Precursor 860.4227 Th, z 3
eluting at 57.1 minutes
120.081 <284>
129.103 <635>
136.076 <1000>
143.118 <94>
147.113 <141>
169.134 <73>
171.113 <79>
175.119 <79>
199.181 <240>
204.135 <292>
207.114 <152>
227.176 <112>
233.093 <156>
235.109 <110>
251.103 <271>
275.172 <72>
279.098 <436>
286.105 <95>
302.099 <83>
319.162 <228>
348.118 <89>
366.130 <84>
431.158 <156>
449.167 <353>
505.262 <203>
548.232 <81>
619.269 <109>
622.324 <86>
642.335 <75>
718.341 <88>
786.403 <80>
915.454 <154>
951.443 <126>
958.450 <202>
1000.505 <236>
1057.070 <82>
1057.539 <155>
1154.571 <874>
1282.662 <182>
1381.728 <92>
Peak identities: [(147.113, "y1 +K"), (204.135, "y2 +G"), (319.162, "y3 +D"), (505.262, "y5 +SV"), (786.403, "y8 +N[-17.0265]AI"), (958.450, "y10 +GD"), (1154.571, "y12 +PV"), (1282.662, "y13 +K"), (1381.728, "y14 +V"), (915.454, "y18^2"), (1000.505, "y20^2 +GI"), (279.098, "b2 +YD"), (366.130, "b3 +S"), (129.103, "y1-18"), (348.118, "b3-18"), (449.167, "b4-18"), (619.269, "b6-18"), (251.103, "a2"), (143.118, "internal LG-28"), (171.113, "internal LG"), (302.099, "internal DAD"), (120.081, "Imm-F"), (136.076, "Imm-Y")]
Likeliest peptide: YDSTLGIFDADVKPVGDN[-17.0265]AISVDGK, probability 0.70
Neutral mass: 2578.246 Da

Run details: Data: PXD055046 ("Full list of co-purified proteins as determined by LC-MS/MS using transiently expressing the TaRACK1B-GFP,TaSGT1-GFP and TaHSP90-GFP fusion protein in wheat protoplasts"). organism=Triticum aestivum. Sample details: material: protoplasts; genotype: transient expression of TaSGT1-GFP; treatment: bait TaSGT1-GFP; time: 16 h after transfection; extract: immunoprecipitation eluate. For digestion, trypsin was used. Fragmentation was done with HCD.